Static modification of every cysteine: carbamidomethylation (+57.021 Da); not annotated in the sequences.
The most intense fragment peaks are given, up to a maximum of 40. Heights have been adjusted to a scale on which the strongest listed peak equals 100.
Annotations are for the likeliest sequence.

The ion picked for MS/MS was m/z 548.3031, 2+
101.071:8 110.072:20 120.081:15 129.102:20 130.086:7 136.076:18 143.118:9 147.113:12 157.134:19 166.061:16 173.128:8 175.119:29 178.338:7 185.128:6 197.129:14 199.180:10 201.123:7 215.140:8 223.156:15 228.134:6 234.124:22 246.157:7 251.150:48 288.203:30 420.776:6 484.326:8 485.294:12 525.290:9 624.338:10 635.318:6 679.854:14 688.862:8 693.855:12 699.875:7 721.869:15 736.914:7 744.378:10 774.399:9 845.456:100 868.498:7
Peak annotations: imm(H) (110.072), y1 (175.119), a2 (223.156), b2 (251.150), y2 (288.203), y5 (635.318), y7 (845.456)
Proposed peptides: {"LHPLMTDIR": "99%"}
Mods: none
Mass error: +0.9 ppm
Share of listed intensity explained: 41%
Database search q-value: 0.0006
From protein: Methyl-accepting chemotaxis protein (VC_0216, Q9KVD0)
Position in protein: 282-290

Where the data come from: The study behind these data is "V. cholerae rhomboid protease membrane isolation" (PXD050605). The sample derives from Vibrio cholerae O1 biovar El Tor str. N16961. The sample: strain: N16961; material: membrane fraction; fraction: gel band 10. The protease used was trypsin. Mass spectrometer used: Orbitrap Fusion Lumos.